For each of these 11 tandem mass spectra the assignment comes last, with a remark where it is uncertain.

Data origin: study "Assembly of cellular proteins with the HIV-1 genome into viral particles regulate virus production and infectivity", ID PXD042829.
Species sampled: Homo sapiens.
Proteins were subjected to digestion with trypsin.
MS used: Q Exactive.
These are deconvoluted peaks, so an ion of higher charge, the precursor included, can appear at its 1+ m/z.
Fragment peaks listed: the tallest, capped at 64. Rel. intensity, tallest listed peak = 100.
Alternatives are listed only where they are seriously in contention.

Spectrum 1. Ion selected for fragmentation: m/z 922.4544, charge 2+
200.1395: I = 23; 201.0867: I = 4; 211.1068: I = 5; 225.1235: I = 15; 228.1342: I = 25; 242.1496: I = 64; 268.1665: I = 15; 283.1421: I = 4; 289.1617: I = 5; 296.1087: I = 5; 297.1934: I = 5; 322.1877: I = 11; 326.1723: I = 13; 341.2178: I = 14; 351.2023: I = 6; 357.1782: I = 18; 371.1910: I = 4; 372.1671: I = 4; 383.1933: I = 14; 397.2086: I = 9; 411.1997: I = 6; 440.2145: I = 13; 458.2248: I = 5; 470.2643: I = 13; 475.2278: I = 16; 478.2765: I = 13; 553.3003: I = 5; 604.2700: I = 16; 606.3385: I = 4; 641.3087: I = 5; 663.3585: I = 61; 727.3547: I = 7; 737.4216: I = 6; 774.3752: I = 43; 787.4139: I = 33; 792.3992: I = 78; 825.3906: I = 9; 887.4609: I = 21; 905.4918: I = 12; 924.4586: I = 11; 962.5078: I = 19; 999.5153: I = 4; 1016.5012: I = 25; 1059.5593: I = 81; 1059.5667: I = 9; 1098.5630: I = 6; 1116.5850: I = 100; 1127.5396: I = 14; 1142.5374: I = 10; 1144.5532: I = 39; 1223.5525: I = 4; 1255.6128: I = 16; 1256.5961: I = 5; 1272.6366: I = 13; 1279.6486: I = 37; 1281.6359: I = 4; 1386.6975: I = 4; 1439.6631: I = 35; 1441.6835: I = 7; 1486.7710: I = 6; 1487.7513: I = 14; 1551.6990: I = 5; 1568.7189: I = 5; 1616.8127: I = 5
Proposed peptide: NLETLQ[Deamidated]QELGIEGENR
Posterior probability: 98%
Taxon: Homo sapiens
Explained peaks: {"289.1617": "y2", "475.2278": "y4", "604.2700": "y5", "774.3752": "y7", "887.4609": "y8", "1016.5012": "y9", "1144.5532": "y10", "1386.6975": "y12", "1487.7513": "y13", "228.1342": "b2", "357.1782": "b3", "458.2248": "b4", "211.1068": "b2-NH3", "440.2145": "b4-H2O", "553.3003": "b5-H2O", "200.1395": "a2", "371.1910": "internal-LQ[Deamidated]Q"}

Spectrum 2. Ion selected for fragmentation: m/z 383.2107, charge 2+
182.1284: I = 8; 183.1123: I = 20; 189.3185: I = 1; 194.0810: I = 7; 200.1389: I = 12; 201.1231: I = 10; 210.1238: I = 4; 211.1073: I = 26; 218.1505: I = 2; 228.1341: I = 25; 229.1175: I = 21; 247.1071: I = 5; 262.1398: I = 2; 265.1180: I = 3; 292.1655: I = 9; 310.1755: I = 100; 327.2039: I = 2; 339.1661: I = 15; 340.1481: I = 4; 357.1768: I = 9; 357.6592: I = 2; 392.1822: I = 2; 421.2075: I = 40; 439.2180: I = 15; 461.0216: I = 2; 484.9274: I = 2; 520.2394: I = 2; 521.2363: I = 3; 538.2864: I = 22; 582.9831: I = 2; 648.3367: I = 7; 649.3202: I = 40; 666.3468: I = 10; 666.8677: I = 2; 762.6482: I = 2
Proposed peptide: VQVVGTY
Posterior probability: 95%
Taxon: Homo sapiens
Explained peaks: {"340.1481": "y3", "439.2180": "y4", "538.2864": "y5", "666.3468": "y6", "228.1341": "b2", "327.2039": "b3", "265.1180": "y2-H2O", "421.2075": "y4-H2O", "648.3367": "y6-H2O", "649.3202": "y6-NH3", "210.1238": "b2-H2O", "211.1073": "b2-NH3", "310.1755": "b3-NH3", "200.1389": "a2"}

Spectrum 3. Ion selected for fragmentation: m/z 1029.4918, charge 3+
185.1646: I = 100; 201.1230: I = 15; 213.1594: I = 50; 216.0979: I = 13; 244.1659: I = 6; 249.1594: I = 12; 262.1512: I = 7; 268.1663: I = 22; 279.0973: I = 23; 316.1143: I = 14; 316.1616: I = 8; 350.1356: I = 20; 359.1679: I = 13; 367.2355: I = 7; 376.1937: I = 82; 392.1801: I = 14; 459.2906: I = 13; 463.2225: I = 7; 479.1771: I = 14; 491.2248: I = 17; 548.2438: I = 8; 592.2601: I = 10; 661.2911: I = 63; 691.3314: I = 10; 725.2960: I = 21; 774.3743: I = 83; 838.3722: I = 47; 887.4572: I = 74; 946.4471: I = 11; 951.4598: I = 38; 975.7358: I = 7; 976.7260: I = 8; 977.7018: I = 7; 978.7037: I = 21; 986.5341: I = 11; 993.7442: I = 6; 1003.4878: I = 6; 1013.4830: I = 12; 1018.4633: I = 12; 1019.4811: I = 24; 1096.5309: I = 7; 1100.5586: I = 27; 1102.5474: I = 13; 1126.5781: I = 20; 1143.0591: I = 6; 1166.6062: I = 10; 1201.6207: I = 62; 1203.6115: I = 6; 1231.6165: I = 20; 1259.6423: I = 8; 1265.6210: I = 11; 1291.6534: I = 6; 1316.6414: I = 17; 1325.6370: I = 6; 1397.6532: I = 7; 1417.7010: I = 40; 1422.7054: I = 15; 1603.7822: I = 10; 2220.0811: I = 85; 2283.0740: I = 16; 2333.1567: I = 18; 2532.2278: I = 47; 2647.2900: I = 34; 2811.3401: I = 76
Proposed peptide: unassigned

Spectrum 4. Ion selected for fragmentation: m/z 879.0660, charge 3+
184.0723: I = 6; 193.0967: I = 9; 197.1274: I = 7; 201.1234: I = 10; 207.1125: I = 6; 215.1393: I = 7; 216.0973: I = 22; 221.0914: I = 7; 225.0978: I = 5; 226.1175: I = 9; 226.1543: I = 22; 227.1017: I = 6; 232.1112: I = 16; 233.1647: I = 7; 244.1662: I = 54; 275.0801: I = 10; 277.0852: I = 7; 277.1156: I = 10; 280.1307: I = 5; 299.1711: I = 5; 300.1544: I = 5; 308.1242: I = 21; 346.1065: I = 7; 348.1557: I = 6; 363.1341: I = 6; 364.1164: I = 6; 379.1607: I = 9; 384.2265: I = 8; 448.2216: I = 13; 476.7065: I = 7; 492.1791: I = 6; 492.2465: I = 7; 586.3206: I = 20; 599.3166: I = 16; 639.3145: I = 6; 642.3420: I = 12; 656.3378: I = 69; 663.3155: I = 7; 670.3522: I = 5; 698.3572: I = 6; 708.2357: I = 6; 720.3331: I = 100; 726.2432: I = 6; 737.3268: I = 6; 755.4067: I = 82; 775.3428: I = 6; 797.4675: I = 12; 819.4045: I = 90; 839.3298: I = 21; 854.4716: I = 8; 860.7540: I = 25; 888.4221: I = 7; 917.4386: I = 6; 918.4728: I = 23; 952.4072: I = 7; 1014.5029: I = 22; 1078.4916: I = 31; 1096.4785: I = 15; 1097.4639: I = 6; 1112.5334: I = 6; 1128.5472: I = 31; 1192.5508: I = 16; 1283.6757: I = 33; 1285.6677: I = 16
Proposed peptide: SQMESM[Dioxidation]LISGYALNC[Carbamidomethyl]VVGSQGM[Oxidation]PK
Posterior probability: 50%
Lower-ranked matches: SQM[Dioxidation]ESMLISGYALNC[Carbamidomethyl]VVGSQGM[Oxidation]PK (confidence 40%)
Positional isomers that this scan does not fully resolve.
Taxon: Homo sapiens
Explained peaks (best match): {"244.1662": "y2", "448.2216": "y4", "663.3155": "y6", "720.3331": "y7", "819.4045": "y8", "918.4728": "y9", "1078.4916": "y10", "1192.5508": "y11", "216.0973": "b2", "726.2432": "b6", "839.3298": "b7", "952.4072": "b8", "1096.4785": "b10", "226.1543": "y2-H2O", "384.2265": "y4-CH4SO", "280.1307": "y5-NH3^2+", "599.3166": "y6-CH4SO", "656.3378": "y7-CH4SO", "755.4067": "y8-CH4SO", "854.4716": "y9-CH4SO", "1014.5029": "y10-CH4SO", "1128.5472": "y11-CH4SO", "708.2357": "b6-H2O", "299.1711": "internal-ALN", "308.1242": "internal-SGY", "379.1607": "internal-SGYA"}

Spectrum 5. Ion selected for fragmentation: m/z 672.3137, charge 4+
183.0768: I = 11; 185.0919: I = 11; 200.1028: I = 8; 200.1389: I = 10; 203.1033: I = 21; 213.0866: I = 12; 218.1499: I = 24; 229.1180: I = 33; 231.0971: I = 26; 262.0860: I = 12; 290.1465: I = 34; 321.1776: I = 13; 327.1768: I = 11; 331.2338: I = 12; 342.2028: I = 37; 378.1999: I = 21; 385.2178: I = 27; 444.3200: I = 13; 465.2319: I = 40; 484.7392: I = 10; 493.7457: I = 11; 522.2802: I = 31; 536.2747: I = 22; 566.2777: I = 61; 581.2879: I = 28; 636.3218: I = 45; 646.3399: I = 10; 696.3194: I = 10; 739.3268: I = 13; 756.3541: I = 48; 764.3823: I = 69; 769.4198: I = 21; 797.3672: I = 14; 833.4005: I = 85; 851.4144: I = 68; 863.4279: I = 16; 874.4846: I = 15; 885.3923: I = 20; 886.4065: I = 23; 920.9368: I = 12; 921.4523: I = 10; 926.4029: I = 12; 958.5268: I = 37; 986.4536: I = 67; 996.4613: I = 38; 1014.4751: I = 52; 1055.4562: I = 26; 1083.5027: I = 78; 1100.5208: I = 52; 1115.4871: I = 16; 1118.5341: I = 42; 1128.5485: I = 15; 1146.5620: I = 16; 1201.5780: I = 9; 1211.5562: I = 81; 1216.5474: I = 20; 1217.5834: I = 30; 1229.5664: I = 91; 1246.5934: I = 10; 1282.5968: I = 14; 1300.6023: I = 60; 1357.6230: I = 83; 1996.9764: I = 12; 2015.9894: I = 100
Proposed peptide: RVEHNQSYSQAGITETEW[Trp->Kynurenin]TSGSSK
Posterior probability: 90%
Taxon: Homo sapiens
Explained peaks: {"321.1776": "y3", "378.1999": "y4", "465.2319": "y5", "566.2777": "y6", "756.3541": "y7", "885.3923": "y8", "986.4536": "y9", "1115.4871": "y10", "1216.5474": "y11", "385.2178": "b3", "522.2802": "b4", "636.3218": "b5", "764.3823": "b6", "851.4144": "b7", "1014.4751": "b8", "1229.5664": "b10", "1300.6023": "b11", "1357.6230": "b12", "739.3268": "y7-NH3", "833.4005": "b7-H2O", "996.4613": "b8-H2O", "1083.5027": "b9-H2O", "1211.5562": "b10-H2O", "1282.5968": "b11-H2O", "1201.5780": "a10", "200.1028": "internal-QA", "203.1033": "internal-TE-CO", "213.0866": "internal-TE-H2O", "229.1180": "internal-VE", "231.0971": "internal-TE"}

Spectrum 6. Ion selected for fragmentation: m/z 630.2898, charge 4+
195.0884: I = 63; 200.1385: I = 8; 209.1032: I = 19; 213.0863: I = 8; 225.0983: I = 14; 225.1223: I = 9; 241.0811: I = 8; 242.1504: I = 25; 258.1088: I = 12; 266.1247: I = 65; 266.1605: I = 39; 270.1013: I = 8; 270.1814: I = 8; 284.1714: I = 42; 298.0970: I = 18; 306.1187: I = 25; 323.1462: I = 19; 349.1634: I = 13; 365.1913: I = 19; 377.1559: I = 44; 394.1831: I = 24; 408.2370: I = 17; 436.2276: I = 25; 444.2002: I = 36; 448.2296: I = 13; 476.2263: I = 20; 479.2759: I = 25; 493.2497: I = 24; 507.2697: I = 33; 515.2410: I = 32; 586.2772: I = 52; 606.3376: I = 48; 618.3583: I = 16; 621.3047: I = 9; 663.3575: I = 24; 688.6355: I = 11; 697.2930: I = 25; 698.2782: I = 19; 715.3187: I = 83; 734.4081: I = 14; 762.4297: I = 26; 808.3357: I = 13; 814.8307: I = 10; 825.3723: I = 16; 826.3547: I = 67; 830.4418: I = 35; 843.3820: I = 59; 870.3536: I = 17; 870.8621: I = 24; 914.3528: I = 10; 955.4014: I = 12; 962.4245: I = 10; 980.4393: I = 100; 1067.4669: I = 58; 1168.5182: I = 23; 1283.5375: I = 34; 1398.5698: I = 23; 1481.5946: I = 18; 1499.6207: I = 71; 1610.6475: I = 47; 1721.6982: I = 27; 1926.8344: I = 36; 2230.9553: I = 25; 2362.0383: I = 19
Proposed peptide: GVLQGHAVQETDDTSHQEAAC[Carbamidomethyl]HK
Posterior probability: 99%
Taxon: Bos taurus
Explained peaks: {"284.1714": "y2", "444.2002": "y3", "515.2410": "y4", "586.2772": "y5", "715.3187": "y6", "843.3820": "y7", "980.4393": "y8", "1067.4669": "y9", "1168.5182": "y10", "1283.5375": "y11", "1398.5698": "y12", "1499.6207": "y13", "814.8307": "y14^2+", "1926.8344": "y17", "688.6355": "y18^3+", "2362.0383": "y21", "270.1814": "b3", "663.3575": "b7", "762.4297": "b8", "266.1605": "y2-H2O", "349.1634": "y6-H2O^2+", "825.3723": "y7-H2O", "826.3547": "y7-NH3", "962.4245": "y8-H2O", "1481.5946": "y13-H2O", "1610.6475": "y14-H2O", "870.3536": "y15-NH3^2+", "955.4014": "y17-NH3^2+", "2230.9553": "y20-H2O", "195.0884": "internal-GH", "209.1032": "internal-HA", "225.0983": "internal-SH", "242.1504": "internal-LQ", "258.1088": "internal-QE", "266.1247": "internal-HQ", "270.1013": "internal-C[Carbamidomethyl]H-CO", "298.0970": "internal-C[Carbamidomethyl]H", "323.1462": "internal-QGH", "365.1913": "internal-GHAV", "394.1831": "internal-QGHA", "436.2276": "internal-LQGH", "870.8621": "y15-NH3^2+ isotope"}

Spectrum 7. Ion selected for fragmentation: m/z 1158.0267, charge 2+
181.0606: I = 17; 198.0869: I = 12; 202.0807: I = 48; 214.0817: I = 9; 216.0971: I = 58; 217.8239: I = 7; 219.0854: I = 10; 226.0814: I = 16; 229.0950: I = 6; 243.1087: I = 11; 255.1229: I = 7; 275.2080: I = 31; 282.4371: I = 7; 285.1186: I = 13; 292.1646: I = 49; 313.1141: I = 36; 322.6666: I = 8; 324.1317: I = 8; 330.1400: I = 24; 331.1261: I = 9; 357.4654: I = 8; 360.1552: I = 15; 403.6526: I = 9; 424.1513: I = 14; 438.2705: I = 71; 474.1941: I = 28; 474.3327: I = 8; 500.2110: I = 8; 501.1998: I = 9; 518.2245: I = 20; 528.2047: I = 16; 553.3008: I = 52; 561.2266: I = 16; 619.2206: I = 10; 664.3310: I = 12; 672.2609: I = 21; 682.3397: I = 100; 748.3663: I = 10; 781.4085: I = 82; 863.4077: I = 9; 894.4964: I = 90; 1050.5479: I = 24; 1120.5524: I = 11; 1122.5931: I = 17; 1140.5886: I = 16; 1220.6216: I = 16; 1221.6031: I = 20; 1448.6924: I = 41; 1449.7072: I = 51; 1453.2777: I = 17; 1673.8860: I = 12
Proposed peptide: [Carbamyl]-TSQNSELNNM[Oxidation]QDLVEDYKK
Posterior probability: 85%
Lower-ranked matches: none of these (confidence 15%)
Taxon: Homo sapiens
Explained peaks: {"275.2080": "y2", "438.2705": "y3", "553.3008": "y4", "682.3397": "y5", "781.4085": "y6", "894.4964": "y7", "360.1552": "b3", "474.1941": "b4", "561.2266": "b5", "664.3310": "y5-H2O", "1120.5524": "y9-NH3", "1220.6216": "y10-CH4SO", "214.0817": "b2-H2O", "672.2609": "b6-H2O", "198.0869": "internal-SQ-H2O", "202.0807": "internal-NS", "216.0971": "internal-SQ", "229.0950": "internal-NN", "243.1087": "internal-QN", "292.1646": "internal-YK", "313.1141": "internal-NSE-H2O", "330.1400": "internal-SQN", "331.1261": "internal-NSE"}

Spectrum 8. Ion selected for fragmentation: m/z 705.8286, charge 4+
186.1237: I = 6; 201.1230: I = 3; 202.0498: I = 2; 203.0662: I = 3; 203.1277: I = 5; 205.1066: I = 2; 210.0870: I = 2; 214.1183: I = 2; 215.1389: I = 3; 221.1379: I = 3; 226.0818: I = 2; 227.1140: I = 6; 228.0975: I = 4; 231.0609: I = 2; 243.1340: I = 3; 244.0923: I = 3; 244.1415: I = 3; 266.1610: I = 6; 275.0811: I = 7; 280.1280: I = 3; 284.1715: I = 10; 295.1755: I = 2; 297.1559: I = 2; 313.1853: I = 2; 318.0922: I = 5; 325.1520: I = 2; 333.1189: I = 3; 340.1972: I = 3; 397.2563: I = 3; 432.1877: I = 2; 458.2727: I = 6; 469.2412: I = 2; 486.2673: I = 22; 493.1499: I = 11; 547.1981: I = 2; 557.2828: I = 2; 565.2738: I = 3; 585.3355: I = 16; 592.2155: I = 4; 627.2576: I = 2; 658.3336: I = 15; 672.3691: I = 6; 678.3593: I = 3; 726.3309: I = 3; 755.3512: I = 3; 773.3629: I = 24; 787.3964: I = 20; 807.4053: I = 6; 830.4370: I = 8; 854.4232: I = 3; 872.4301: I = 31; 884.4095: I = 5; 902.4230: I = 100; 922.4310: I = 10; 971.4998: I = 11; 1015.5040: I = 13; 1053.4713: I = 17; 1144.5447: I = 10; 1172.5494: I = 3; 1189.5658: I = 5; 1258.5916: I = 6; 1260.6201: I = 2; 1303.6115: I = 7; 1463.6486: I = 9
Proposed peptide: SRLEVSDDLENVC[Carbamidomethyl]NW[Dioxidation]VVDTC[Carbamidomethyl]LHK
Posterior probability: 90%
Taxon: Homo sapiens
Explained peaks: {"284.1715": "y2", "397.2563": "y3", "557.2828": "y4", "658.3336": "y5", "773.3629": "y6", "872.4301": "y7", "971.4998": "y8", "1189.5658": "y9", "1303.6115": "y10", "1463.6486": "y11", "244.1415": "b2", "486.2673": "b4", "585.3355": "b5", "672.3691": "b6", "787.3964": "b7", "902.4230": "b8", "1015.5040": "b9", "1144.5447": "b10", "1258.5916": "b11", "266.1610": "y2-H2O", "755.3512": "y6-H2O", "854.4232": "y7-H2O", "1172.5494": "y9-NH3", "227.1140": "b2-NH3", "340.1972": "b3-NH3", "469.2412": "b4-NH3", "884.4095": "b8-H2O", "458.2727": "a4", "186.1237": "internal-NV-CO", "203.0662": "internal-SD", "214.1183": "internal-NV", "215.1389": "internal-LE-CO", "226.0818": "internal-EN-H2O", "231.0609": "internal-DD", "243.1340": "internal-LE", "244.0923": "internal-EN", "275.0811": "internal-C[Carbamidomethyl]N", "318.0922": "internal-SDD", "333.1189": "internal-NW[Dioxidation]", "432.1877": "internal-NW[Dioxidation]V", "493.1499": "internal-C[Carbamidomethyl]NW[Dioxidation]", "592.2155": "internal-VC[Carbamidomethyl]NW[Dioxidation]"}

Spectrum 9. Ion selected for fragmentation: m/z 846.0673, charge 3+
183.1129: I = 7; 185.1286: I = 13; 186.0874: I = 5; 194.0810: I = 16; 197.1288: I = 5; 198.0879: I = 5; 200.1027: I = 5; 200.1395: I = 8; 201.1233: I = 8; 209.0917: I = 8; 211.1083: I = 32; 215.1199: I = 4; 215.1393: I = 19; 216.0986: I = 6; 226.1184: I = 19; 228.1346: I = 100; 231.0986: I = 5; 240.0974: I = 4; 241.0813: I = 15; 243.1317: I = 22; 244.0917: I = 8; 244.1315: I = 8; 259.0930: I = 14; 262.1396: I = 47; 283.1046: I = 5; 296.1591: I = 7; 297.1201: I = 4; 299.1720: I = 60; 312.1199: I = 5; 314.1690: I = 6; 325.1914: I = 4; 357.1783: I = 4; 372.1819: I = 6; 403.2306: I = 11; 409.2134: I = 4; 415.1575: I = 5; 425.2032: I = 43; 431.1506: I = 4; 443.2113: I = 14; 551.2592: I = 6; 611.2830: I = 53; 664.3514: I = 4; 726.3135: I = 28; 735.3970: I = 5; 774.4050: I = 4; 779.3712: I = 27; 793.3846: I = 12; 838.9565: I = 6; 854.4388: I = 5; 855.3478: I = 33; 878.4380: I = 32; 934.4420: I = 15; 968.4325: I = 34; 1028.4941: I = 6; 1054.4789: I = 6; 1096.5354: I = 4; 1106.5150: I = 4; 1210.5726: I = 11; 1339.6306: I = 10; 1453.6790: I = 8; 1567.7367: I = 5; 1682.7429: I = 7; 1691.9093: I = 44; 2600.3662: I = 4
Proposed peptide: VQALEEANNDLENKIQ[Deamidated]DWYDK
Posterior probability: 99%
Taxon: Homo sapiens
Explained peaks: {"262.1396": "y2", "425.2032": "y3", "611.2830": "y4", "726.3135": "y5", "855.3478": "y6", "968.4325": "y7", "1096.5354": "y8", "1210.5726": "y9", "1339.6306": "y10", "1567.7367": "y12", "228.1346": "b2", "299.1720": "b3", "244.1315": "y2-H2O", "211.1083": "b2-NH3", "200.1395": "a2", "185.1286": "internal-AL", "186.0874": "internal-AN", "200.1027": "internal-QA", "215.1393": "internal-LE-CO", "216.0986": "internal-EN-CO", "231.0986": "internal-EE-CO", "241.0813": "internal-EE-H2O", "243.1317": "internal-LE", "244.0917": "internal-EN", "259.0930": "internal-EE", "296.1591": "internal-ALE-H2O", "314.1690": "internal-ALE", "357.1783": "internal-LEN", "415.1575": "internal-ANND", "443.2113": "internal-ALEE"}

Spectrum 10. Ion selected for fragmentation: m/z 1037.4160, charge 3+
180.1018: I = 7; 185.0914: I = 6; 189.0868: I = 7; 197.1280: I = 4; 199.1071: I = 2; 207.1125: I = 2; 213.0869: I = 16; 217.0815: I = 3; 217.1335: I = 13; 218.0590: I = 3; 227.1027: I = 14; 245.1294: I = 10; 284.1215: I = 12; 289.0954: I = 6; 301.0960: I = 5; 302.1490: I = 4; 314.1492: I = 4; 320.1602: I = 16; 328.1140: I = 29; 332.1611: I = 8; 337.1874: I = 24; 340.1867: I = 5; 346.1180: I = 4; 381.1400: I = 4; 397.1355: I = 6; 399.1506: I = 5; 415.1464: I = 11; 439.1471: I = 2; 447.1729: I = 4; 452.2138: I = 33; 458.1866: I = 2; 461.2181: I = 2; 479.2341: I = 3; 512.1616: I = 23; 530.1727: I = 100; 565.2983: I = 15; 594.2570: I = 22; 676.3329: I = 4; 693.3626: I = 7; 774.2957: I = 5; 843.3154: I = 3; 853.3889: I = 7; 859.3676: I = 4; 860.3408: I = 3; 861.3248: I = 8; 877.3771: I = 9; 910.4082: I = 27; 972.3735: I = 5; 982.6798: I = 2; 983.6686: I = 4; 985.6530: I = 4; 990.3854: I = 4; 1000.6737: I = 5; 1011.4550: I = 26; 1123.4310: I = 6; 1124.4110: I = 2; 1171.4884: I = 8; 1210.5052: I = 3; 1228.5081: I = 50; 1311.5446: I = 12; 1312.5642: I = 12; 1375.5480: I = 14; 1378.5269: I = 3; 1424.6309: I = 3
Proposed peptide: SEPDDSDPFSFDGPEIM[Oxidation]GC[Carbamidomethyl]TGC[Carbamidomethyl]QIDW[Trp->Kynurenin]K
Posterior probability: 90%
Taxon: Homo sapiens
Explained peaks: {"337.1874": "y2", "452.2138": "y3", "565.2983": "y4", "693.3626": "y5", "853.3889": "y6", "910.4082": "y7", "1011.4550": "y8", "1171.4884": "y9", "1228.5081": "y10", "1375.5480": "y11", "217.0815": "b2", "320.1602": "y2-NH3", "676.3329": "y5-NH3", "1210.5052": "y10-H2O", "1311.5446": "y11-CH4SO", "1424.6309": "y12-CH4SO", "877.3771": "y15-H2O^2+", "189.0868": "a2", "314.1492": "internal-PFS-H2O", "328.1140": "internal-PDD", "332.1611": "internal-PFS", "340.1867": "internal-PEI", "346.1180": "internal-GC[Carbamidomethyl]Q", "399.1506": "internal-DGPE", "415.1464": "internal-PDDS", "530.1727": "internal-PDDSD", "594.2570": "internal-PFSFD"}

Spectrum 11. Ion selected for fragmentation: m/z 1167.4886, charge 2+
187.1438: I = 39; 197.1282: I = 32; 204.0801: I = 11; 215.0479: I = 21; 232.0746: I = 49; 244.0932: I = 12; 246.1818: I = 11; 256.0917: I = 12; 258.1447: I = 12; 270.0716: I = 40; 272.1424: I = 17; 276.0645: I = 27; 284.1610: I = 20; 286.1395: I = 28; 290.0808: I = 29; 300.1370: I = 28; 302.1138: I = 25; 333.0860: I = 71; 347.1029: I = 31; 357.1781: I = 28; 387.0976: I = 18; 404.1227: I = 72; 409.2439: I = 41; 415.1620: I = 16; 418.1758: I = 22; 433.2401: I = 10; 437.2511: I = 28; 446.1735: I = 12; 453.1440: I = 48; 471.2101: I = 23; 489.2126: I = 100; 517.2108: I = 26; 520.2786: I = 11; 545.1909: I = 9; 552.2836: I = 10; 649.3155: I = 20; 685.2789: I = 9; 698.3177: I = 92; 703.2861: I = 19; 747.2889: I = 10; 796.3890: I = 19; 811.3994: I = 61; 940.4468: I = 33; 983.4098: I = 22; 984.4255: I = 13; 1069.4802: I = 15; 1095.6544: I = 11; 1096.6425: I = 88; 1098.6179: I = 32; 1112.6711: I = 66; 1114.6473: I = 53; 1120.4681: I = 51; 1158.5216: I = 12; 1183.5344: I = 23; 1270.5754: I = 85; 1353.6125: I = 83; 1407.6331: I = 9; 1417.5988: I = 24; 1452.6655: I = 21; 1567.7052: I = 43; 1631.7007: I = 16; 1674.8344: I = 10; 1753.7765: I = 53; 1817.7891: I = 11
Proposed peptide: AC[Carbamidomethyl]DGIWDVM[Oxidation]SNEELC[Carbamidomethyl]EYVK
Posterior probability: 99%
Taxon: Homo sapiens
Explained peaks: {"246.1818": "y2", "409.2439": "y3", "698.3177": "y5", "811.3994": "y6", "940.4468": "y7", "1069.4802": "y8", "1183.5344": "y9", "1270.5754": "y10", "1417.5988": "y11", "1631.7007": "y13", "1817.7891": "y14", "232.0746": "b2", "347.1029": "b3", "404.1227": "b4", "517.2108": "b5", "703.2861": "b6", "520.2786": "y4-H2O", "1452.6655": "y12-CH4SO", "1567.7052": "y13-CH4SO", "1753.7765": "y14-CH4SO", "685.2789": "b6-H2O", "204.0801": "a2", "489.2126": "a5", "286.1395": "internal-DGI", "333.0860": "internal-C[Carbamidomethyl]DG", "446.1735": "internal-C[Carbamidomethyl]DGI", "453.1440": "internal-C[Carbamidomethyl]EY"}